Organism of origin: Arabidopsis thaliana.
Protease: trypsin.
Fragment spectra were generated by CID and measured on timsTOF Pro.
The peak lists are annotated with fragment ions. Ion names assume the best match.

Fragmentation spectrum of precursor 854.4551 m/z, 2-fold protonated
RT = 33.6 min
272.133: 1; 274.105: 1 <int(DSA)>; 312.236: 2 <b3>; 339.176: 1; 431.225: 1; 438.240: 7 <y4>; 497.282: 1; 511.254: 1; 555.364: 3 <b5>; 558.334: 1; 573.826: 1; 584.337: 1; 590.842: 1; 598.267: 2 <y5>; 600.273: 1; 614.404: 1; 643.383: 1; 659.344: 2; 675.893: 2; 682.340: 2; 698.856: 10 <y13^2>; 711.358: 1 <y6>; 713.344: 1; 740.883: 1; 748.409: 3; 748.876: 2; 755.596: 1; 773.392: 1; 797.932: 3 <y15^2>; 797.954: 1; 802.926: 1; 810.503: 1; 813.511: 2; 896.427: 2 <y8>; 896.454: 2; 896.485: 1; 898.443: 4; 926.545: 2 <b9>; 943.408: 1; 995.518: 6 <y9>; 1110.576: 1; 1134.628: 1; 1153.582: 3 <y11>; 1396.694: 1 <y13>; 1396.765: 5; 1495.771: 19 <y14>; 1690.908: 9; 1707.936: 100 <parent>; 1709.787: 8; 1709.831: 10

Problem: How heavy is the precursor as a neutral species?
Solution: It comes to 1706.896 Da, via (m/z − 1.00728) × 2.

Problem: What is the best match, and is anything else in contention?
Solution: LVVKDSAVNAIC[Carbamidomethyl]YGAK (confidence 99%)

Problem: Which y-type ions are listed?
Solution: y4, y5, y6, y8, y9, y11, y13, y14 and y15.

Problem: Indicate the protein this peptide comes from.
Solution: H/ACA ribonucleoprotein complex subunit 4 (CBF5, Q9LD90), residues 290 to 305 (shared; other genes: 3).

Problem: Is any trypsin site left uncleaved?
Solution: 1 (after K4).

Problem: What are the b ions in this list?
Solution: b3, b5 and b9.